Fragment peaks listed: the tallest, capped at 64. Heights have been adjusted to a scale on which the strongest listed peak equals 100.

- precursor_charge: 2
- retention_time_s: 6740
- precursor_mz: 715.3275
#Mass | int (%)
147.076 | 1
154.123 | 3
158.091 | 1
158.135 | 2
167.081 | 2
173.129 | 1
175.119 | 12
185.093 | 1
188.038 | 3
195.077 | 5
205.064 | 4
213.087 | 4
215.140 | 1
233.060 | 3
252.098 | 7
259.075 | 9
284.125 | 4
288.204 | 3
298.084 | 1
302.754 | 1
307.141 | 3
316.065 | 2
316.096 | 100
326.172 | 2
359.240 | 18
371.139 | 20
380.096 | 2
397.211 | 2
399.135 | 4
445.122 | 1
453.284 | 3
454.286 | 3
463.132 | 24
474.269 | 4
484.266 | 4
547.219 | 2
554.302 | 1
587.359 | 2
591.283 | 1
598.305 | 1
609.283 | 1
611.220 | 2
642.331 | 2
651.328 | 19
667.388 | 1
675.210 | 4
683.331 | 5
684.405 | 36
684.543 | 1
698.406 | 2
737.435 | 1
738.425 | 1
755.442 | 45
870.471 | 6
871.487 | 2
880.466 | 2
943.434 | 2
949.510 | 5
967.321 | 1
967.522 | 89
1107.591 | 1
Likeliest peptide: (pyro)-QM(ox)GM(ox)PDAPLDALR - 0.99
Modifications: cyclisation to pyroglutamate on the N-terminus, oxidation on M2 and oxidation on M4; Chemical formula: C59H96N16O21S2; Theoretical neutral mass: 1428.6377 Da; Mass error: +1.9 ppm; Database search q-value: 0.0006; Stretches of unproven order: Q1-M2, P8-L9
Fragment assignments:
158.091 → y1-NH3
175.119 → y1
185.093 → int PD-CO
195.077 → b2-CH4SO
205.064 → int M(ox)G
213.087 → int PD
252.098 → b3-CH4SO
259.075 → b2
284.125 → int PDA
288.204 → y2
298.084 → b3-H2O
316.096 → b3
326.172 → int PLD
359.240 → y3
397.211 → int DAPL
399.135 → b4-CH4SO
445.122 → b4-H2O
463.132 → b4
474.269 → y4
484.266 → y9++
675.210 → b6
683.331 → precursor-CH4SO++
684.405 → y6
737.435 → y7-H2O
755.442 → y7
870.471 → y8
949.510 → y9-H2O
967.522 → y9

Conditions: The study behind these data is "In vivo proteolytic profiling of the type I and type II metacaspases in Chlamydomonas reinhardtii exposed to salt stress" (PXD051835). Derived from Chlamydomonas reinhardtii. The study maps in vivo protease substrates of the two metacaspases (type I and type II) of the green alga Chlamydomonas reinhardtii under standard conditions and salt stress. Wild type and each metacaspase mutant were differentially labelled at protein N-termini, mixed 1:1, and N-terminal peptides enriched, giving four mixed samples (two mutants by two conditions). Experimental condition: material: cells; extract: N-terminal peptides enriched by strong cation exchange; mix: wild type (light label) and metacaspase mutant (heavy label). The peptides come from proteins digested with trypsin. Fragmentation: HCD; instrument: Q Exactive HF.